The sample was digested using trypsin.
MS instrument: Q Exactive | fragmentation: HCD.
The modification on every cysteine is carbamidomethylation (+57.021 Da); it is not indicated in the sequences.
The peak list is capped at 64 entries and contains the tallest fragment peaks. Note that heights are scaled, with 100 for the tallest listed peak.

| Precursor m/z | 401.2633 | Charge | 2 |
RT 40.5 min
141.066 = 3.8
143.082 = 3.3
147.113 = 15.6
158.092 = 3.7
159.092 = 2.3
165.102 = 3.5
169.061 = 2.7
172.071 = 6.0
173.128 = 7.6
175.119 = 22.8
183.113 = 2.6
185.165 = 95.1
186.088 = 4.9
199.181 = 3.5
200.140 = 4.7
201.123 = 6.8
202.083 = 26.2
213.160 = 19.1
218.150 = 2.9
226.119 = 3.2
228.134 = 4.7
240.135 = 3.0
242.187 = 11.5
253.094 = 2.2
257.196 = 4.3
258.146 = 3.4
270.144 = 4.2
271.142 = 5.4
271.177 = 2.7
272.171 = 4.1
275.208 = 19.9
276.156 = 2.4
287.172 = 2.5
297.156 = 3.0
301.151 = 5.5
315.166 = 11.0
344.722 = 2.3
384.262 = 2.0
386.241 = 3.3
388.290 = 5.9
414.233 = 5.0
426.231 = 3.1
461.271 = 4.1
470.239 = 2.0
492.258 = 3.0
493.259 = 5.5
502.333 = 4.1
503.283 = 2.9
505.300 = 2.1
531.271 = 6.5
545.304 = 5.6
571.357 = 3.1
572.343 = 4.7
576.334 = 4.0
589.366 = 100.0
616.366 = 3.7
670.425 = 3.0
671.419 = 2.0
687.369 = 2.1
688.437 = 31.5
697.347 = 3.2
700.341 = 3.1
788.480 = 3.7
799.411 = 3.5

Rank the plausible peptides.
  LVSNLKK (0.99)

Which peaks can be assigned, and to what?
{"y1": 147.113, "a2": 185.165, "int. NL-CO": 200.140, "int. SN": 202.083, "b2": 213.160, "int. NL": 228.134, "int. LK": 242.187, "y2-H2O": 257.196, "y2": 275.208, "int. SNL-H2O": 297.156, "int. VSN": 301.151, "int. SNL": 315.166, "y6++": 344.722, "a4": 386.241, "y3": 388.290, "b4": 414.233, "y4": 502.333, "y5-H2O": 571.357, "y5-NH3": 572.343, "y5": 589.366, "y6-H2O": 670.425, "y6-NH3": 671.419, "y6": 688.437}

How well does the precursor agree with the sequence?
By calculation the m/z is 401.2633, which means an error of +0.1 ppm.

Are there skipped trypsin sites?
1 missed: after K6.

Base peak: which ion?
That peak, m/z 589.366, is y5: the last 5 residues (SNLKK), charge 1+.